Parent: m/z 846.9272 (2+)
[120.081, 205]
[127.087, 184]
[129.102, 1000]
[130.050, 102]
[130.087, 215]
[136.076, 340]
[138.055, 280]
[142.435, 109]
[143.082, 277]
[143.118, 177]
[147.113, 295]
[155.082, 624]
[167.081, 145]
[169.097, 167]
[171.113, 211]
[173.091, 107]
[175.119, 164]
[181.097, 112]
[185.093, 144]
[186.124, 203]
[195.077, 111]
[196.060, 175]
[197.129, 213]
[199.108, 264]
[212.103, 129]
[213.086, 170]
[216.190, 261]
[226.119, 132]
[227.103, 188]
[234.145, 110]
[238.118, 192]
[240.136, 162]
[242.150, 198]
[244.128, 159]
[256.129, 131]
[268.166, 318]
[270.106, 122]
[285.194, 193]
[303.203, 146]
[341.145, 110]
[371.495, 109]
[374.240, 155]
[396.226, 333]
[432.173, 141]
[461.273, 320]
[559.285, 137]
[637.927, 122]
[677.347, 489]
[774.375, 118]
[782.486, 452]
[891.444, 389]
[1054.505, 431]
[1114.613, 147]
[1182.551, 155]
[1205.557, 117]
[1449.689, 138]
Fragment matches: 147.113 is y1 +K | 303.203 is y3 +GV | 374.240 is y4 +A | 461.273 is y5 +S | 677.347 is y7 +SE | 891.444 is y9 +DV | 1054.505 is y10 +Y | 143.082 is b2 +AA | 244.128 is b3 +T | 129.102 is y1-H2O | 130.087 is y1-NH3 | 285.194 is y3-H2O | 226.119 is b3-H2O | 238.118 is int TPG-H2O | 256.129 is int TPG | 268.166 is int PGL | 396.226 is int PGLQ | 559.285 is int PGLQY | 136.076 is immonium Y
Proposed sequence: AATPGLQYDVSESAGVK 0.99
PTMs: none
Elemental formula: C73H117N19O27
Explained intensity: 46%
Specificity: one end was not made by the enzyme
Order taken from the database: P4-Q7, D9-V10, S11-E12, G15-V16

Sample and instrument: Sample conditions: material: conidial surface peptides (trypsin shaving); medium: potato dextrose agar. Peptides were produced with trypsin as the protease. Source instrument: Q Exactive HF.